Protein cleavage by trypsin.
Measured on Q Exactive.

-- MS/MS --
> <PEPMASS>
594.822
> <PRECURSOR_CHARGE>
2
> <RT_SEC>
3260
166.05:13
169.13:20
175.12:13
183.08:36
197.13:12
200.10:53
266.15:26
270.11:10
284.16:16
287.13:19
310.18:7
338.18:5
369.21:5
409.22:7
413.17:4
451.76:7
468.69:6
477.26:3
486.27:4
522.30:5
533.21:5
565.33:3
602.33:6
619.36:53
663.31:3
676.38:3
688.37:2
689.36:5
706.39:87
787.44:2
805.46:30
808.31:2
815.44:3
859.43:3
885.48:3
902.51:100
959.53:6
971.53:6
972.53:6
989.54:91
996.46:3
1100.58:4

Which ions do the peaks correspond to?
175.12 (y1 +R), 338.18 (y2 +Y), 409.22 (y3 +A), 522.30 (y4 +L), 619.36 (y5 +P), 310.18 (y5 2+), 706.39 (y6 +S), 805.46 (y7 +V), 902.51 (y8 +P), 451.76 (y8 2+), 989.54 (y9 +S), 200.10 (b2 +AQ), 287.13 (b3 +S), 602.33 (y5-NH3), 688.37 (y6-H2O), 689.36 (y6-NH3), 787.44 (y7-H2O), 885.48 (y8-NH3), 971.53 (y9-H2O), 486.27 (y9-H2O 2+), 1100.58 (y10-NH3), 183.08 (b2-NH3), 270.11 (b3-NH3), 169.13 (internal PV-CO), 197.13 (internal PV), 266.15 (internal SPV-H2O), 284.16 (internal SPV), 369.21 (internal SPLA), 565.33 (internal PVSPLA), 972.53 (y9-H2O isotope)

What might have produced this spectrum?
AQSPVSPLAYR
Certainty: 99%